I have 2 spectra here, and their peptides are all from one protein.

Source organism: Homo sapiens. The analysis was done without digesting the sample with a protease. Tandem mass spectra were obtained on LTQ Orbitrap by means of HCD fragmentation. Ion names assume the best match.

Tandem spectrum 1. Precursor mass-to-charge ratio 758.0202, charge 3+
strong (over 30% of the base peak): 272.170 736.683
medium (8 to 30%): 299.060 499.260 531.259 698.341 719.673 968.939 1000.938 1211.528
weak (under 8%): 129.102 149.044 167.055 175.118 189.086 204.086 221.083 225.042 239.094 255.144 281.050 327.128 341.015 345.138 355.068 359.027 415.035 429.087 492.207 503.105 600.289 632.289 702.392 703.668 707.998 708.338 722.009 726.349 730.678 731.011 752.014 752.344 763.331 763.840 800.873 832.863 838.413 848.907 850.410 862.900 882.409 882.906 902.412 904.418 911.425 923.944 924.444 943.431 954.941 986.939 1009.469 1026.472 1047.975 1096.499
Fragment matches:
* 175.118 = y1
* 272.170 = y2
* 531.259 = y9^2
* 632.289 = y11^2
* 763.331 = y13^2
* 719.673 = y18^3
* 345.138 = b3
* 492.207 = b4
* 1009.469 = b8
* 1096.499 = b9
* 1211.528 = b10
* 862.900 = b15^2
* 1000.938 = b17^2
* 255.144 = y2-NH3
* 902.412 = y7-NH3
* 499.260 = y9-CH4SO^2
* 600.289 = y11-CH4SO^2
* 882.409 = y15-NH3^2
* 327.128 = b3-H2O
* 189.086 = a2
* 736.683 = parent-CH4SO^3
* 752.014 = parent-H2O^3
* 752.344 = parent-NH3^3
* 882.906 = y15-NH3^2 isotope
Peptide matches:
1. DTQFVRFDSDAASQRM[+15.9949]EPR: confident

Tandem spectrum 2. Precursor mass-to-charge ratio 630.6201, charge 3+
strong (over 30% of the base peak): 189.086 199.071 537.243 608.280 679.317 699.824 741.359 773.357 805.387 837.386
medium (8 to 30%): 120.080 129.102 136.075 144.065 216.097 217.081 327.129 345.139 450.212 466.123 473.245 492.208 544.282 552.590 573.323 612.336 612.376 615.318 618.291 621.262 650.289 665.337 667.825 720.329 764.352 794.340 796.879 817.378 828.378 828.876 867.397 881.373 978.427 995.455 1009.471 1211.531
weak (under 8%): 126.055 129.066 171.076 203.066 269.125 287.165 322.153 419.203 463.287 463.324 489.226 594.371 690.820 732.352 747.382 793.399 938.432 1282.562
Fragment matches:
* 322.153 = y2
* 450.212 = y3
* 537.243 = y4
* 269.125 = y4^2
* 608.280 = y5
* 679.317 = y6
* 794.340 = y7
* 881.373 = y8
* 650.289 = y11^2
* 699.824 = y12^2
* 773.357 = y13^2
* 837.386 = y14^2
* 217.081 = b2
* 345.139 = b3
* 492.208 = b4
* 747.382 = b6
* 1009.471 = b8
* 1211.531 = b10
* 1282.562 = b11
* 473.245 = y4-CH4SO
* 544.282 = y5-CH4SO
* 615.318 = y6-CH4SO
* 817.378 = y8-CH4SO
* 618.291 = y11-CH4SO^2
* 667.825 = y12-CH4SO^2
* 690.820 = y12-H2O^2
* 741.359 = y13-CH4SO^2
* 764.352 = y13-H2O^2
* 805.387 = y14-CH4SO^2
* 828.378 = y14-H2O^2
* 828.876 = y14-NH3^2
* 199.071 = b2-H2O
* 327.129 = b3-H2O
* 189.086 = a2
* 203.066 = int. DS
* 216.097 = int. SQ
* 419.203 = int. RFD
* 120.080 = immonium F
Peptide matches:
1. DTQFVRFDSDAASQRM[+15.9949]: confident

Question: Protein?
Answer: HLA class I histocompatibility antigen, A alpha chain (HLA-A, P04439).

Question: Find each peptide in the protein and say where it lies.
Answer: DTQFVRFDSDAASQRM (54-69), DTQFVRFDSDAASQRMEPR (54-72).

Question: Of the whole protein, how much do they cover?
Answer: The sequence coverage is 19 of 365 residues, equal to 5%.